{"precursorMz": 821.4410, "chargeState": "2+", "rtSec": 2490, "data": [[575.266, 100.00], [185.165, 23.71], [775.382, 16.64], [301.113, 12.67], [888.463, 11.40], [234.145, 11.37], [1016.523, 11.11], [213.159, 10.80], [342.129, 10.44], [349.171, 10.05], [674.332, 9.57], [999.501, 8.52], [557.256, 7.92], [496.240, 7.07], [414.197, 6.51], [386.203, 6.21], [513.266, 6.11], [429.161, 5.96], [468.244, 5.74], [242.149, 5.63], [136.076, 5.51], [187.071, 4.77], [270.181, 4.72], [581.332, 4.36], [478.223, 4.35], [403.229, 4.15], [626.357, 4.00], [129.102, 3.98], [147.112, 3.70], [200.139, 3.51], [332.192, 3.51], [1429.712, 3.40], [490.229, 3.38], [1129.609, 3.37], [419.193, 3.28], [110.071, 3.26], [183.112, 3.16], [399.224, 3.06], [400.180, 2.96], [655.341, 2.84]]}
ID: LVGENIQITVPEDSK
Confidence: 99%
Calculated monoisotopic mass: 1640.8621 Da
Precursor error: +3.2 ppm
Share of listed intensity explained: 84%
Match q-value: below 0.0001
Measured neutral mass: 1640.867 Da
Assigned peaks:
129.102 y1-H2O
147.112 y1
185.165 a2
187.071 int. GE
213.159 b2
234.145 y2
242.149 int. IQ
270.181 b3
301.113 int. GEN
342.129 int. PED
349.171 y3
399.224 b4
400.180 int. VGEN
414.197 int. GENI
429.161 int. PEDS
496.240 b5-NH3
513.266 b5
557.256 y5-H2O
575.266 y5
674.332 y6
775.382 y7
888.463 y8
999.501 y9-NH3
1016.523 y9
1129.609 y10
1429.712 y13

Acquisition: Digestion of the proteins employed trypsin. The measurements used Q Exactive as the mass spectrometer and HCD for fragmentation.